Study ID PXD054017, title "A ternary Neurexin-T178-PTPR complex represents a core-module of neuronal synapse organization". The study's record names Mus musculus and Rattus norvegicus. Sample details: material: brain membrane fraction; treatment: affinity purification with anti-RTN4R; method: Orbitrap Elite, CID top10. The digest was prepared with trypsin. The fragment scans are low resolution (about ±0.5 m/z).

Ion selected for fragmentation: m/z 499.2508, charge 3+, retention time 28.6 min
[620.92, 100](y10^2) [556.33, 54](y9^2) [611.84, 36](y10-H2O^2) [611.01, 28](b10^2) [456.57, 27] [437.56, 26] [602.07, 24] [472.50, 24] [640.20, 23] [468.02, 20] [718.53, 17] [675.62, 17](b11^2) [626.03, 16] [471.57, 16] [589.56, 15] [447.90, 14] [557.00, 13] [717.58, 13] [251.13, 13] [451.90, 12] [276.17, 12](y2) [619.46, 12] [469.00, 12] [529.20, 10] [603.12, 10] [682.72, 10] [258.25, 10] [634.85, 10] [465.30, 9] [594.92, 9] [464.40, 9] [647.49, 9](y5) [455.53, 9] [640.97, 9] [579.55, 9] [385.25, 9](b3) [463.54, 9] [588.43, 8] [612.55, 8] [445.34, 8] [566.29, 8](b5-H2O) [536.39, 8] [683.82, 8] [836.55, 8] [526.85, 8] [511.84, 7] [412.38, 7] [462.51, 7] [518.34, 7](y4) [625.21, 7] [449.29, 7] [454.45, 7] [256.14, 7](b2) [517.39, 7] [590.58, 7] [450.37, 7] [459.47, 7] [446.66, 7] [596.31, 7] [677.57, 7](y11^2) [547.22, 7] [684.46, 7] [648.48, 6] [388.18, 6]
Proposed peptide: [Formyl]-NLEAQHKELEEK
Reliability: 90%
Modifications: formylation on the N-terminus | Chemical formula: C63H102N18O24 | Theoretical neutral mass: 1494.7314 Da | Precursor mass error: -0.6 ppm | Intensity explained: 34%